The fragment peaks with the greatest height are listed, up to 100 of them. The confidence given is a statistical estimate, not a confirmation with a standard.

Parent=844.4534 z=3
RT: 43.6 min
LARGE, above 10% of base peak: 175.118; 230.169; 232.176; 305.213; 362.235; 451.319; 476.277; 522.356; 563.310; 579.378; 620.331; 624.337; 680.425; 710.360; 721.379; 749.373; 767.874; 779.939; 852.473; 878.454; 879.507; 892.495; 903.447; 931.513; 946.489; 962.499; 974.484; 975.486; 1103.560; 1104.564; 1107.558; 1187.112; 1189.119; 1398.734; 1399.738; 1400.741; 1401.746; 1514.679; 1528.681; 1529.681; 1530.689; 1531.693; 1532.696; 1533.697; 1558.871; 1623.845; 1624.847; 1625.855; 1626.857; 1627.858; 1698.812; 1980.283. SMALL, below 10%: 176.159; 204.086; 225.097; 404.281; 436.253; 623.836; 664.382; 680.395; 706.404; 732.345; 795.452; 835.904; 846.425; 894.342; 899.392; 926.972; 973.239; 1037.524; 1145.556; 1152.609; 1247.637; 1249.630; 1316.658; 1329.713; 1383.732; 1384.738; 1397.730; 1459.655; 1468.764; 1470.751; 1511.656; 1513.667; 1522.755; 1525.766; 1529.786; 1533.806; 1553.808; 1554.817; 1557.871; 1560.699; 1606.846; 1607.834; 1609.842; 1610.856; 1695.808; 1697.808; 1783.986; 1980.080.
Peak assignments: no assignments
Top candidate: not identified
Neutral mass: 2530.338 Da

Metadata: The sample was sourced from Homo sapiens. Conditions of this sample: strain: IMR-90; material: lung fibroblast culture supernatant (secretome); method: TMT multiplexed, Orbitrap Fusion Lumos; extract: tryptic peptides. Enzymatic digestion was performed using trypsin.